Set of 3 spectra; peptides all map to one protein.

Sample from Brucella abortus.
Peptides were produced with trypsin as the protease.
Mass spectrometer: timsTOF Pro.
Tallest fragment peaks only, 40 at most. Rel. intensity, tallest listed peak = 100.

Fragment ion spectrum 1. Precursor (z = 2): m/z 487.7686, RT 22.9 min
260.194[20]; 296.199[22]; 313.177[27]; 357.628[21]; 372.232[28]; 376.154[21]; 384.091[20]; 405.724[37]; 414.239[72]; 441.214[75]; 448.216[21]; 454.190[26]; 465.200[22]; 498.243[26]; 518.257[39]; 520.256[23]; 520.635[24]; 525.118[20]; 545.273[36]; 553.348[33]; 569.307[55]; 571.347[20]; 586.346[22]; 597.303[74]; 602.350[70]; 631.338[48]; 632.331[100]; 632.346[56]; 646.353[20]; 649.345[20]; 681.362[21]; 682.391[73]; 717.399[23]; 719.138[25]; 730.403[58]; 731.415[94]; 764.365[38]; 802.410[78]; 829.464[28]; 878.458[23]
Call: FPQEAAALK (confident, 99%)
Interpreted peaks: [(260.194, "y2"), (405.724, "y8-NH3^2"), (414.239, "y8^2"), (602.350, "y6"), (730.403, "y7")]

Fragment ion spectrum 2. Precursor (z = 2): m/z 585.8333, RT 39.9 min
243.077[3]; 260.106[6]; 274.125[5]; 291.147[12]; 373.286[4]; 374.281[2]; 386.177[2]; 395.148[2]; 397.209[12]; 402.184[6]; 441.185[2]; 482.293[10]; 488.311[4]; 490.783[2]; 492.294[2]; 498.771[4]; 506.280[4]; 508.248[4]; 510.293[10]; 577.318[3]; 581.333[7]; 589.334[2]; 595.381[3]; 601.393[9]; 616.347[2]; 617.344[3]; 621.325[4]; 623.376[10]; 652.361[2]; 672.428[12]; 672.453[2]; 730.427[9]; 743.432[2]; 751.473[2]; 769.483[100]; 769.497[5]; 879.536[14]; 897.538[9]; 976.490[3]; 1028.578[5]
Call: AAMQPALDLLK (confident, 99%)
Interpreted peaks: [(260.106, "int MQ"), (274.125, "b3"), (373.286, "y3"), (397.209, "int PALD"), (402.184, "b4"), (488.311, "y4"), (506.280, "y9-NH3^2"), (510.293, "int PALDL"), (577.318, "parent-NH3^2"), (601.393, "y5"), (623.376, "int PALDLL"), (672.428, "y6"), (751.473, "y7-H2O"), (769.483, "y7"), (879.536, "y8-H2O"), (897.538, "y8"), (1028.578, "y9")]

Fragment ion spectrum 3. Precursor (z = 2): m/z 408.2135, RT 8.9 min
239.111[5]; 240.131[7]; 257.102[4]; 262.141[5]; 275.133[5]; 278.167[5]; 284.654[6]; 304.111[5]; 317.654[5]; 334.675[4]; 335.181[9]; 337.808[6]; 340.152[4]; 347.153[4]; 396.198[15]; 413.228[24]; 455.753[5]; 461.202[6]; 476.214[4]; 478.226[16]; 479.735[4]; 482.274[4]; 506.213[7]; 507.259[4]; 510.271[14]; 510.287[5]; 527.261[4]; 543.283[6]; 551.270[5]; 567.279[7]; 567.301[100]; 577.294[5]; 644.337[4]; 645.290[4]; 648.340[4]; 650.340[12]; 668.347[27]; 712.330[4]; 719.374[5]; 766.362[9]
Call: FTGPHTR (fairly confident, 95%)
Interpreted peaks: [(334.675, "y6^2"), (396.198, "y3-NH3"), (413.228, "y3"), (510.271, "y4"), (567.301, "y5"), (650.340, "y6-H2O"), (668.347, "y6")]

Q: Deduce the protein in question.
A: IolE protein (iolE, Q578K0).

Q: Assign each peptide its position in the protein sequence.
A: FPQEAAALK (46-54), AAMQPALDLLK (83-93), FTGPHTR (171-177).

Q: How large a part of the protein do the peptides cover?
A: The peptides cover 27 of the 300 residues, i.e. 9%.